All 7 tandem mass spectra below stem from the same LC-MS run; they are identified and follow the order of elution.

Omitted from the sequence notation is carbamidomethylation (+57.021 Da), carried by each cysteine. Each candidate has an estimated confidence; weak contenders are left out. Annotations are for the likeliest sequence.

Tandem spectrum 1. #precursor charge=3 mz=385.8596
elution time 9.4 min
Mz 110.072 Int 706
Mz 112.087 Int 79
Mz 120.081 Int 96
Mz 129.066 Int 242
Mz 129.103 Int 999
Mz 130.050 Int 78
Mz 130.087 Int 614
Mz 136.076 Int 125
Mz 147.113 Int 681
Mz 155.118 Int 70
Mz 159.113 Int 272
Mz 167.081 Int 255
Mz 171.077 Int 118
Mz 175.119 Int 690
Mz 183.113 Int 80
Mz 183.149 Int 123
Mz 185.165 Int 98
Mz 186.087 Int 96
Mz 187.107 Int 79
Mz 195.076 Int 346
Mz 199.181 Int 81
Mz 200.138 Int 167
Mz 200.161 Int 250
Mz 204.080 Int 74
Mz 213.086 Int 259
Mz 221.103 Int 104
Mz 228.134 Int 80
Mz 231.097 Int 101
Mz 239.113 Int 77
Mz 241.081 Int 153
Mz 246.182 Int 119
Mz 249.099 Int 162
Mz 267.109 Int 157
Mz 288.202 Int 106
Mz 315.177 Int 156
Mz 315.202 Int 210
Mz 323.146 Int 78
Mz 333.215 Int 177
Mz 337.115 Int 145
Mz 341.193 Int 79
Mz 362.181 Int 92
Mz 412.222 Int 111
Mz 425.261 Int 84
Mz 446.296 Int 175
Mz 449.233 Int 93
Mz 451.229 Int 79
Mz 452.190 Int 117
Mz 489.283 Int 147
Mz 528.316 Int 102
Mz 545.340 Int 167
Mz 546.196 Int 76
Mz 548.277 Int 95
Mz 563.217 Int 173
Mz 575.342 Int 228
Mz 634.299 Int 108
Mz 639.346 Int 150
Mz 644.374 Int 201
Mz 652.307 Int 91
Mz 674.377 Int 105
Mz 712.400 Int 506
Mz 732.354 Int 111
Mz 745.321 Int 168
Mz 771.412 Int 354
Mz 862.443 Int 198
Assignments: 147.11 -> y1 +K | 246.18 -> y2 +V | 333.22 -> y3 +S | 446.30 -> y4 +L | 575.34 -> y5 +E | 712.40 -> y6 +H | 129.10 -> y1-H2O | 130.09 -> y1-NH3 | 315.20 -> y3-H2O | 412.22 -> y7-NH3^2+ | 241.08 -> b2-H2O | 563.22 -> b5-H2O | 231.10 -> a2 | 323.15 -> internal-GQH | 452.19 -> internal-EGQH | 110.07 -> Imm-H
Proposed peptides:
  EEGQHELSVK - very high, 99%
Chemical formula: C48H78N14O19
Theoretical neutral mass: 1154.5568 Da
Precursor error: +0.2 ppm
Intensity explained: 42%
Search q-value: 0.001

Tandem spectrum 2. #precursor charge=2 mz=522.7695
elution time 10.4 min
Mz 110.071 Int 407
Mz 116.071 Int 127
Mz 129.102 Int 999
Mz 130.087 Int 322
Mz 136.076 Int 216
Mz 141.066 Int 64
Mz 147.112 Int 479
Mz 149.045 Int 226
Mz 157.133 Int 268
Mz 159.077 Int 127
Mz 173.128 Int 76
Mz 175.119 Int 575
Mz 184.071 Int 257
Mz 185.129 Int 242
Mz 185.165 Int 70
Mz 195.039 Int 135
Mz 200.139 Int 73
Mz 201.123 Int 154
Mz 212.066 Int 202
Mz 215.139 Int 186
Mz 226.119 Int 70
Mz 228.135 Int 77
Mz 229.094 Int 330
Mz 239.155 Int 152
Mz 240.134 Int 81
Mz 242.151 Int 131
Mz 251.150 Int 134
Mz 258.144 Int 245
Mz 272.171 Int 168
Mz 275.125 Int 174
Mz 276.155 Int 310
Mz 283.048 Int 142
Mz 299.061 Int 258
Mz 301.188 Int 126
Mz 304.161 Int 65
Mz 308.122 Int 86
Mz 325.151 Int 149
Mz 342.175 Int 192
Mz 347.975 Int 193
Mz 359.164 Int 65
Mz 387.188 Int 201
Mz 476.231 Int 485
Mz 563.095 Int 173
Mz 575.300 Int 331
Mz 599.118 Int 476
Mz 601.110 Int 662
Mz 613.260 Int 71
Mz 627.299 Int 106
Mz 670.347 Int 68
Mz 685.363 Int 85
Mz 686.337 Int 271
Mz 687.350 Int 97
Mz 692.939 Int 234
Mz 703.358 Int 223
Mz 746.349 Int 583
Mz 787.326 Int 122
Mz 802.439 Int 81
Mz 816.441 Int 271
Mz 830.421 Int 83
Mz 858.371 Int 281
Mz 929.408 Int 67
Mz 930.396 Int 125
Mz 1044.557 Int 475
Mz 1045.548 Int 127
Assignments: 147.11 -> y1 +K | 276.16 -> y2 +E | 476.23 -> y4 +AE | 575.30 -> y5 +V | 703.36 -> y6 +Q | 816.44 -> y7 +L | 229.09 -> b2 +NN | 342.18 -> b3 +L | 129.10 -> y1-H2O | 130.09 -> y1-NH3 | 258.14 -> y2-H2O | 387.19 -> y3-H2O | 686.34 -> y6-NH3 | 212.07 -> b2-NH3 | 325.15 -> b3-NH3
Proposed peptides:
  NNLQVAEEK - very high, 99%
Chemical formula: C43H73N13O17
Theoretical neutral mass: 1043.5247 Da
Precursor error: -0.3 ppm
Intensity explained: 36%
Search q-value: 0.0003

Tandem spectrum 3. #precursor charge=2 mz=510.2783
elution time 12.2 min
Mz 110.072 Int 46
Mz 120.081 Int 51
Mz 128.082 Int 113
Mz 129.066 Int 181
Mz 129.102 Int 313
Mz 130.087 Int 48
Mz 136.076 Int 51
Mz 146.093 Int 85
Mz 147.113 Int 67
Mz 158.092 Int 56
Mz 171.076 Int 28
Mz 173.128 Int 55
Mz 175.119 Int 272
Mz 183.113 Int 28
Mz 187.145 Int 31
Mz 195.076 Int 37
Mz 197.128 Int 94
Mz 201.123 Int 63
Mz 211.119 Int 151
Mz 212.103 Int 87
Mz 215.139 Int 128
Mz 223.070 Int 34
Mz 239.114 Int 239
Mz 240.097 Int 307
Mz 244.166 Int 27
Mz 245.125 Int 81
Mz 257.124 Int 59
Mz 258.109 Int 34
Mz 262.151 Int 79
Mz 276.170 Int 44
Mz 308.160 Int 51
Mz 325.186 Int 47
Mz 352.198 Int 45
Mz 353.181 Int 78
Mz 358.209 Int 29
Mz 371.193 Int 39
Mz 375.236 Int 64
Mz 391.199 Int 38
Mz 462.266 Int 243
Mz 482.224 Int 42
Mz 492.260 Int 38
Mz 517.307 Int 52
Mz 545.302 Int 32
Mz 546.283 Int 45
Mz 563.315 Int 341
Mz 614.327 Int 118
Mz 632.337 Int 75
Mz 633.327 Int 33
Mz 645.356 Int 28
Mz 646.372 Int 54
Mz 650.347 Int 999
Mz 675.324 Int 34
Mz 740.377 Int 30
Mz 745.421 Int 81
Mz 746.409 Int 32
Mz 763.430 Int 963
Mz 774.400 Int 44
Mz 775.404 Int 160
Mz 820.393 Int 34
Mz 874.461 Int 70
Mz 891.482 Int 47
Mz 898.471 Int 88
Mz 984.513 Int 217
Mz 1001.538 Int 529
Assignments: 175.12 -> y1 +R | 262.15 -> y2 +S | 375.24 -> y3 +L | 462.27 -> y4 +S | 563.32 -> y5 +T | 650.35 -> y6 +S | 763.43 -> y7 +L | 891.48 -> y8 +Q | 257.12 -> b2 +QQ | 158.09 -> y1-NH3 | 245.13 -> y2-NH3 | 358.21 -> y3-NH3 | 545.30 -> y5-H2O | 546.28 -> y5-NH3 | 632.34 -> y6-H2O | 745.42 -> y7-H2O | 746.41 -> y7-NH3 | 874.46 -> y8-NH3 | 239.11 -> b2-H2O | 240.10 -> b2-NH3 | 352.20 -> b3-H2O | 353.18 -> b3-NH3 | 173.13 -> internal-LS-CO | 183.11 -> internal-LS-H2O | 201.12 -> internal-LS
Proposed peptides:
  QQLSTSLSR - very high, 99%
Chemical formula: C41H74N14O16
Theoretical neutral mass: 1018.5407 Da
Precursor error: +1.3 ppm
Intensity explained: 57%
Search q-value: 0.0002

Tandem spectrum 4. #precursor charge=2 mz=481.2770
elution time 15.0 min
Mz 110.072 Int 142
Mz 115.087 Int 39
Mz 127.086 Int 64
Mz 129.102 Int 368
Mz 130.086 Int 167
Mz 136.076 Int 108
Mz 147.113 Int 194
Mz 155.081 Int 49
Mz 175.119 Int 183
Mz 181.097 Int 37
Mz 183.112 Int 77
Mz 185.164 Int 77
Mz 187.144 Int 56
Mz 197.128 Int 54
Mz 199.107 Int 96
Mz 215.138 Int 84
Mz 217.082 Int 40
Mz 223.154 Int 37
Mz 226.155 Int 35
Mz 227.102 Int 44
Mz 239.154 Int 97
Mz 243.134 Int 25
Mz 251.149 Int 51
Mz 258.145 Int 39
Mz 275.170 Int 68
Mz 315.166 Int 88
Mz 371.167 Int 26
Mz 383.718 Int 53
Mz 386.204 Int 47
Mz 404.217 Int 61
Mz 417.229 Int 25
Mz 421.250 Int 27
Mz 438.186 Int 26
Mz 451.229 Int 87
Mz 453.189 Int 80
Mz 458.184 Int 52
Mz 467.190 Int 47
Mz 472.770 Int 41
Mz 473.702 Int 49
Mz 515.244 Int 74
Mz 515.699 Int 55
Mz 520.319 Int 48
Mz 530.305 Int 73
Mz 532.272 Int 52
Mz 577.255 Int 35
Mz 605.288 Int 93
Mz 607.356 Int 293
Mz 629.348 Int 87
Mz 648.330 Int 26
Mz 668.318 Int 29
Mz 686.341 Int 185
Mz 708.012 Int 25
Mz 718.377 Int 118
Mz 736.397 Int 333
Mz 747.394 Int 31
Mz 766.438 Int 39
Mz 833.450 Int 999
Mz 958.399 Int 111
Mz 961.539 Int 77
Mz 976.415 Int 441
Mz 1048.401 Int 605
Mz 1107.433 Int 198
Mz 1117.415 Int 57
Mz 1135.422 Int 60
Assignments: 175.12 -> y1 +R | 421.25 -> y3 +FV | 520.32 -> y4 +V | 607.36 -> y5 +S | 736.40 -> y6 +E | 833.45 -> y7 +P | 417.23 -> y7^2+ | 226.16 -> b2 +KP | 961.54 -> precursor
Proposed peptides:
  KPESVFVR - very high, 99%
Chemical formula: C44H72N12O12
Theoretical neutral mass: 960.5393 Da
Precursor error: +0.2 ppm
Intensity explained: 29%
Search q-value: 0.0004

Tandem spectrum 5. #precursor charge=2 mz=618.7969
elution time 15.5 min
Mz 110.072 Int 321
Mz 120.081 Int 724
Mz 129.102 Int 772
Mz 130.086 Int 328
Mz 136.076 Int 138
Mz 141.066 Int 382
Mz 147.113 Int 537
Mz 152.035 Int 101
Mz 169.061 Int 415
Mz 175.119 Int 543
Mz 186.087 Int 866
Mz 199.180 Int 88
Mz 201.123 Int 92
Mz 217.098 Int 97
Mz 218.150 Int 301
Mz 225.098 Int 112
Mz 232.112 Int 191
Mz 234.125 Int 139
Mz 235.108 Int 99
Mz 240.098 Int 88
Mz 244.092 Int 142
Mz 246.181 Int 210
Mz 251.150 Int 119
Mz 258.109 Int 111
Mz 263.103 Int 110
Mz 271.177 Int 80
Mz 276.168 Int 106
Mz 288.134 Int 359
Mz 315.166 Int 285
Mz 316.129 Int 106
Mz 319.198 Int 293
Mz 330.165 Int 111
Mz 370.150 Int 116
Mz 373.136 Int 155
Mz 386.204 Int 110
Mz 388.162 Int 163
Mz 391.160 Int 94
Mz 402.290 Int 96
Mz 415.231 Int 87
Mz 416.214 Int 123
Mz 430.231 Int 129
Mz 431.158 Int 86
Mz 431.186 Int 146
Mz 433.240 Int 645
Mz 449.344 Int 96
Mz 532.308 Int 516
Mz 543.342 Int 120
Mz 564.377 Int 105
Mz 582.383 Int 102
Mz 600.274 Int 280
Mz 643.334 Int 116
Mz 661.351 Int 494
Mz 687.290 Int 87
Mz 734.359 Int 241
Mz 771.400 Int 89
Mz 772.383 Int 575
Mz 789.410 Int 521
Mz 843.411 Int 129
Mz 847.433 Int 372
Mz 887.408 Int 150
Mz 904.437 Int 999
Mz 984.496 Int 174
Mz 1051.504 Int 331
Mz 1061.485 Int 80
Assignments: 147.11 -> y1 +K | 218.15 -> y2 +A | 319.20 -> y3 +T | 433.24 -> y4 +N | 532.31 -> y5 +V | 661.35 -> y6 +E | 789.41 -> y7 +Q | 904.44 -> y8 +D | 1051.50 -> y9 +F | 186.09 -> b2 +AN | 129.10 -> y1-H2O | 130.09 -> y1-NH3 | 201.12 -> y2-NH3 | 415.23 -> y4-H2O | 416.21 -> y4-NH3 | 643.33 -> y6-H2O | 771.40 -> y7-H2O | 772.38 -> y7-NH3 | 386.20 -> y7-H2O^2+ | 887.41 -> y8-NH3 | 169.06 -> b2-NH3 | 316.13 -> b3-NH3 | 431.16 -> b4-NH3 | 235.11 -> internal-FD-CO | 240.10 -> internal-QE-H2O | 244.09 -> internal-DQ | 258.11 -> internal-QE | 263.10 -> internal-FD | 315.17 -> internal-VNT | 373.14 -> internal-DQE | 391.16 -> internal-FDQ | 120.08 -> Imm-F
Proposed peptides:
  ANFDQEVNTAK - very high, 99%
Chemical formula: C52H81N15O20
Theoretical neutral mass: 1235.5782 Da
Precursor error: +0.8 ppm
Intensity explained: 65%
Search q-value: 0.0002

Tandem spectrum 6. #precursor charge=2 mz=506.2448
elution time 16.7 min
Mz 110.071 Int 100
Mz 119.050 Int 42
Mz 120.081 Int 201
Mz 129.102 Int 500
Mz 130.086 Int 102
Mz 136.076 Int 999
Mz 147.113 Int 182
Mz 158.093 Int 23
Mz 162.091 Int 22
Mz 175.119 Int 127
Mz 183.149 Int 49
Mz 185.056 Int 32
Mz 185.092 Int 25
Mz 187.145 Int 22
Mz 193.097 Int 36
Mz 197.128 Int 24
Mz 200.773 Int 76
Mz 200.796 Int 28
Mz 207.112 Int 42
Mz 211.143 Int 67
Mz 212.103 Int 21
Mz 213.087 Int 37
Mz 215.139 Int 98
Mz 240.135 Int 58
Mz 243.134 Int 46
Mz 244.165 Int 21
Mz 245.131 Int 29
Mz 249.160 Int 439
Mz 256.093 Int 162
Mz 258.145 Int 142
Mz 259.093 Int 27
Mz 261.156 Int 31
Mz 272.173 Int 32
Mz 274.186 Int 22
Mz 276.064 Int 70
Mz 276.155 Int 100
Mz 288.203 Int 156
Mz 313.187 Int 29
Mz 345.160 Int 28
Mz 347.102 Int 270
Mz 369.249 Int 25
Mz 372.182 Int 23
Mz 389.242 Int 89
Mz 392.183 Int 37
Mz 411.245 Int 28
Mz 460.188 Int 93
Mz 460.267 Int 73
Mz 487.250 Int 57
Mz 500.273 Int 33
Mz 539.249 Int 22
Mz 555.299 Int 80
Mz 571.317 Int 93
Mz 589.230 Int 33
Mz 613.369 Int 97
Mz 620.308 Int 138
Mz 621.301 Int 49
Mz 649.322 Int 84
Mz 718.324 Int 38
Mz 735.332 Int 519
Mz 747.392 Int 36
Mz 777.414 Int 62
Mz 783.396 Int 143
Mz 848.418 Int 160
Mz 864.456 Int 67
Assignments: 147.11 -> y1 +K | 276.16 -> y2 +E | 389.24 -> y3 +L | 620.31 -> y5 +CA | 735.33 -> y6 +D | 848.42 -> y7 +I | 392.18 -> b3 +YID | 129.10 -> y1-H2O | 130.09 -> y1-NH3 | 258.15 -> y2-H2O | 718.32 -> b6-H2O | 249.16 -> a2 | 215.14 -> internal-LE-CO | 243.13 -> internal-LE | 276.06 -> internal-DC | 345.16 -> internal-CAL | 347.10 -> internal-DCA | 460.19 -> internal-IDCA | 136.08 -> Imm-Y
Proposed peptides:
  YIDCALEK - very high, 99%
Chemical formula: C44H70N10O15S
Theoretical neutral mass: 1010.4743 Da
Precursor error: +0.8 ppm
Intensity explained: 61%
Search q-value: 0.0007

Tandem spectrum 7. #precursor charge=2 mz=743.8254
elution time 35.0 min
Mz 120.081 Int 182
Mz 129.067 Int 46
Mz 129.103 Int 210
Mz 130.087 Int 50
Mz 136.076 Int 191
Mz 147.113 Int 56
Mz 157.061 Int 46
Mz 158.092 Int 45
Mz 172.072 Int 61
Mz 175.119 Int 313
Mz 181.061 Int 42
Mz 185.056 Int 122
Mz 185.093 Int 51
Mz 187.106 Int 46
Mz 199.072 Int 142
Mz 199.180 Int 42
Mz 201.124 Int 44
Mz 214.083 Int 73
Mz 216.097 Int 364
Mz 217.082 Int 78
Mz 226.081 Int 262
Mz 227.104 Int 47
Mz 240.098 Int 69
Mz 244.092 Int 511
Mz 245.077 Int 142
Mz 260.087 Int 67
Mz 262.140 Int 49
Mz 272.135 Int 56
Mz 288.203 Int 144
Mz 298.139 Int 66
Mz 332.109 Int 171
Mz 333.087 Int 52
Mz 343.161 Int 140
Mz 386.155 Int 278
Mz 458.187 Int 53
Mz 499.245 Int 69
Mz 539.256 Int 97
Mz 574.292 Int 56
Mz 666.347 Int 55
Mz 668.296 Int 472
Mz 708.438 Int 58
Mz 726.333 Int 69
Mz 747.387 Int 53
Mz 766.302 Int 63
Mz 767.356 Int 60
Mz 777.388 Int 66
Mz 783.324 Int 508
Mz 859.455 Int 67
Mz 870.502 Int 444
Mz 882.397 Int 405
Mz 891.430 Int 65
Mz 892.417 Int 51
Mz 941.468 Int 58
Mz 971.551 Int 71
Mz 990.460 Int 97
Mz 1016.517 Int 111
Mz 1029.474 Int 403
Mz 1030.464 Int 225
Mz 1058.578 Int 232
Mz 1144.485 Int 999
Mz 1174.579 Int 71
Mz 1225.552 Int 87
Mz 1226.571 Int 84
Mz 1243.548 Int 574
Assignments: 175.12 -> y1 +R | 539.26 -> y4 +SYN | 668.30 -> y5 +E | 783.32 -> y6 +D | 882.40 -> y7 +V | 1029.47 -> y8 +F | 1144.49 -> y9 +D | 1243.55 -> y10 +V | 244.09 -> b2 +NE | 343.16 -> b3 +V | 458.19 -> b4 +D | 158.09 -> y1-NH3 | 272.14 -> y2-NH3 | 766.30 -> y6-NH3 | 1225.55 -> y10-H2O | 226.08 -> b2-H2O | 216.10 -> a2 | 199.07 -> internal-ES-H2O | 217.08 -> internal-ES | 245.08 -> internal-DE | 332.11 -> internal-DES | 120.08 -> Imm-F | 136.08 -> Imm-Y
Proposed peptides:
  NEVDFVDESYNR - very high, 99%
Chemical formula: C63H91N17O25
Theoretical neutral mass: 1485.6372 Da
Precursor error: -0.6 ppm
Intensity explained: 63%
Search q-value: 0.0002

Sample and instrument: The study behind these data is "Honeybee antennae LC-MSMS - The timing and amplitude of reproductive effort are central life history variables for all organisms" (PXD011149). The sample under study is from Apis mellifera. Proteins were proteolysed with trypsin. Instrument: Q Exactive.